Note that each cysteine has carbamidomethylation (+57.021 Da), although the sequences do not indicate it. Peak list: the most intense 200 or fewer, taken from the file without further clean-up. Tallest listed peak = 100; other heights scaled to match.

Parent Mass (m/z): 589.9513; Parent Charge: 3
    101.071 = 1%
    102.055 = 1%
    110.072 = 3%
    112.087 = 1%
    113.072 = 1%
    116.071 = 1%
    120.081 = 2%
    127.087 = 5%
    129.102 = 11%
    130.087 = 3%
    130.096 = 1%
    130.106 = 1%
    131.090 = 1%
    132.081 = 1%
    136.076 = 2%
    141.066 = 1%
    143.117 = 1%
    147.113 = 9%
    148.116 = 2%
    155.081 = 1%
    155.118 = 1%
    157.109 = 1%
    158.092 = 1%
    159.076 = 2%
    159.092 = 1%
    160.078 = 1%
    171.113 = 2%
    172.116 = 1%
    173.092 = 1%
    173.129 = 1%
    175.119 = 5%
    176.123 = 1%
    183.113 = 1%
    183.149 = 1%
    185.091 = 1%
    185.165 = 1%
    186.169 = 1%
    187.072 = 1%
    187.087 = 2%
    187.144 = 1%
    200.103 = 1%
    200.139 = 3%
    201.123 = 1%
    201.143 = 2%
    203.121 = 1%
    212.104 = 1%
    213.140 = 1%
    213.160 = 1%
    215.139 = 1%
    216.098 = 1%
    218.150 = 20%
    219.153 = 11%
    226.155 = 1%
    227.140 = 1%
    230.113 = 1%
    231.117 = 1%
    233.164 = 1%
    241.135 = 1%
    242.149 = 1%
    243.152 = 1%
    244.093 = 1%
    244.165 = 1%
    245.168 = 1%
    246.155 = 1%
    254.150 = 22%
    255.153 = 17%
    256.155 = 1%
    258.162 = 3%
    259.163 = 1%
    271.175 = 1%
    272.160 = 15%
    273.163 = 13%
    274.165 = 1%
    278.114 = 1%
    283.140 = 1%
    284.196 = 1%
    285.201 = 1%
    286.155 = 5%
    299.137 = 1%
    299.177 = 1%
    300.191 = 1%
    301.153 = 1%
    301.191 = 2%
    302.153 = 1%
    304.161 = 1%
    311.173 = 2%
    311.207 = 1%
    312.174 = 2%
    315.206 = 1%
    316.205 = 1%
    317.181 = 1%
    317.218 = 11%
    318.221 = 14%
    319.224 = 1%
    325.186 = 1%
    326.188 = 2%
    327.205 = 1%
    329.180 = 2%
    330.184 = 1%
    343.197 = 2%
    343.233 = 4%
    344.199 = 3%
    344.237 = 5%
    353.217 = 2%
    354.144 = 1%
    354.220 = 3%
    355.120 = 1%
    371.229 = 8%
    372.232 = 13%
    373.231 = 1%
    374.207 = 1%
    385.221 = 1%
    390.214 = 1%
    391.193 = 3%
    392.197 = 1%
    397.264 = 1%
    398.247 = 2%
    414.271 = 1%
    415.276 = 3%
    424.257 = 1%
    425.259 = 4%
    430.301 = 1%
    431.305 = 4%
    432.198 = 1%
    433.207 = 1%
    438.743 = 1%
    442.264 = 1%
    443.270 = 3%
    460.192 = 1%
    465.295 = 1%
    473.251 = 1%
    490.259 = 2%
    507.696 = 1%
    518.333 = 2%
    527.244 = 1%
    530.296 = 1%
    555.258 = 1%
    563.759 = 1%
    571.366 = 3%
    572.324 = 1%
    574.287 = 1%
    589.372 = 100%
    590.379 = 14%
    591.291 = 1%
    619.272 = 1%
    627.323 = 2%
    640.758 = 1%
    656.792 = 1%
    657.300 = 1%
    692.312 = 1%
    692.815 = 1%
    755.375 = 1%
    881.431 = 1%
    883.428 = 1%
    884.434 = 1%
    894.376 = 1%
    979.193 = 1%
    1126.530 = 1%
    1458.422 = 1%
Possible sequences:
#1 VWVAGEGGEQQHVSER (fairly high)
Mods: none
Chemical formula: C75H114N24O26
Theoretical neutral mass: 1766.8336 Da
Explained intensity: 8%
Bond coverage: 11 of 15
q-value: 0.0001
Protein's organism: Neurospora crassa
Observed mass: 1766.832 Da
Residues whose order the peaks leave open: V1-W2, G5-E6, G7-E9
Assignments: [(175.12, "y1"), (286.16, "b2"), (258.16, "a2"), (391.19, "y3"), (110.07, "imm H"), (627.32, "y5"), (490.26, "y4"), (159.09, "imm W"), (883.43, "y7"), (563.76, "y10++"), (755.38, "y6"), (101.07, "imm Q"), (692.31, "y13++"), (176.12, "y1 isotope"), (1126.53, "y10"), (158.09, "y1-NH3"), (304.16, "y2"), (656.79, "y12++"), (102.06, "imm E"), (692.82, "y13++ isotope"), (555.26, "y10-NH3++"), (385.22, "b3"), (112.09, "imm R-NH3"), (884.43, "y7 isotope"), (259.16, "a2 isotope"), (392.20, "y3 isotope"), (619.27, "y11-H2O++"), (157.11, "y1-H2O"), (433.21, "y7-H2O++")]

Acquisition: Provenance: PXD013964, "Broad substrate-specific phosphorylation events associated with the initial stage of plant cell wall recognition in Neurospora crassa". The sample under study is from Neurospora crassa. Conditions of this sample: strain: FGSC 2489; genotype: wild type; medium: Vogel's salts, pre-grown on 2% sucrose; treatment: glucomannodextrins; dose: 2 mM; time: 2 minute. Proteolytic enzyme: trypsin. Acquisition was done on Q Exactive.